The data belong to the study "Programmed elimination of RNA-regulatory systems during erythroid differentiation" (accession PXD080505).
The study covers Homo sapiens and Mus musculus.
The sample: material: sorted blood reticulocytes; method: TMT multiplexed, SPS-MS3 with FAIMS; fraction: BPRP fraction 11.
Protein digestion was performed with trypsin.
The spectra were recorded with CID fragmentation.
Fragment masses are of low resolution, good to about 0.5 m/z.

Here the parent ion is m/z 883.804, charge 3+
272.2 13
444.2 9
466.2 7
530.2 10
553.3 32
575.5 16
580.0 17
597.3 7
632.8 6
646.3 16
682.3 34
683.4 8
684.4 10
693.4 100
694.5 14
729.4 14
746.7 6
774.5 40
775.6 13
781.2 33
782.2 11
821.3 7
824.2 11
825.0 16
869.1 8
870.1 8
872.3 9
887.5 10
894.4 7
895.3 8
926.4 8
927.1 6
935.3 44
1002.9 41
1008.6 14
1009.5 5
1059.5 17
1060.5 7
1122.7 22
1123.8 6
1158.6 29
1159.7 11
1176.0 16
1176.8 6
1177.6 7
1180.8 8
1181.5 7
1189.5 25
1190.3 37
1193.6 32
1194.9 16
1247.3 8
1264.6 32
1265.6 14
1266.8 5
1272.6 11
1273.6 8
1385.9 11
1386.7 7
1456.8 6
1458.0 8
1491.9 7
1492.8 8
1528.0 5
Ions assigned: 272.2 y2+ +PR | 466.2 y4+ +GH | 553.3 y5+ +S | 682.3 y6+ +E | 781.2 y7+ +V | 894.4 y8+ +L | 1008.6 y9+ +N | 1122.7 y10+ +N | 1193.6 y11+ +A | 597.3 y11++ | 1264.6 y12+ +A | 632.8 y12++ | 1491.9 y14+ +NL | 746.7 y14++ | 824.2 y16++ +GV | 1002.9 y19++ +QID | 444.2 b2+ +(+229.16)-TL | 575.5 b3+ +M | 646.3 b4+ +A | 774.5 b5+ +Q | 887.5 b6+ +I | 1059.5 b8+ +DG | 1158.6 b9+ +V | 580.0 b9++ | 1272.6 b10+ +N | 1385.9 b11+ +L | 693.4 b11++ | 1456.8 b12+ +A | 729.4 b12++ | 1528.0 b13+ +A | 935.3 b16++ +NNL | 1189.5 b21++ | 684.4 b11-H2O++ | 1180.8 b21-H2O++ | 683.4 y6+ iso1 | 775.6 b5+ iso1 | 782.2 y7+ iso1 | 1009.5 y9+ iso1 | 1060.5 b8+ iso1 | 1123.8 y10+ iso1 | 1159.7 b9+ iso1 | 1265.6 y12+ iso1 | 1273.6 b10+ iso1 | 1386.7 b11+ iso1
Rank 1: (+229.16)-TLMAQIDGVNLAANNLVESGHPR
Match confidence: 99%
Monoisotopic mass: 2648.3907 Da
Bonds covered: 19 of 22
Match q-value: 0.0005
Protein: Spectrin beta chain, erythrocytic (Sptb, P15508)
Position in protein: 891-913
Taxon: Mus musculus